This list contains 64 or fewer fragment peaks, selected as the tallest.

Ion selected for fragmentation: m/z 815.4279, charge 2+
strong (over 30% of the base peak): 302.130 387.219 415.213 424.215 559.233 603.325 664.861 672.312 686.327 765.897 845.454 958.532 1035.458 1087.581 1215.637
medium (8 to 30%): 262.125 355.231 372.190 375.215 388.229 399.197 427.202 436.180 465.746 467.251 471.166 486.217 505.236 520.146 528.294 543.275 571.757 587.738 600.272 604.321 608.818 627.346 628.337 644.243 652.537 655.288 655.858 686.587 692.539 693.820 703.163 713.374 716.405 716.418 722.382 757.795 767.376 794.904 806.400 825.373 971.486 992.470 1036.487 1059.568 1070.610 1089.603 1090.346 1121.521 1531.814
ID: VSDIQELELDLIDK
Est. probability: 0.99
Modified residues: none; Theoretical neutral mass: 1628.8509 Da; Intensity explained: 50%; Bond coverage: 10 of 13; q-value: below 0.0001; Measured neutral mass: 1628.841 Da; Stretches of unproven order: D10-L11, I12-K14
Matched peaks: {"b(3)": 302.130, "y(3)": 375.215, "a(4)": 387.219, "b(4)": 415.213, "int. DIQE": 486.217, "b(5)": 543.275, "y(5)": 603.325, "b(6)-NH3": 655.288, "y(11)-H2O++": 655.858, "y(11)++": 664.861, "b(6)": 672.312, "y(12)-H2O++": 713.374, "y(6)": 716.418, "y(12)++": 722.382, "y(13)++": 765.897, "b(7)-H2O": 767.376, "y(7)": 845.454, "y(8)": 958.532, "y(9)": 1087.581, "y(10)": 1215.637}

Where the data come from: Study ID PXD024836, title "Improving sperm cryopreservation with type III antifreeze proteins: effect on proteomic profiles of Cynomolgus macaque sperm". Sample details: organism: Macaca fascicularis; material: sperm. The digestion used trypsin. Which instrument? timsTOF Pro.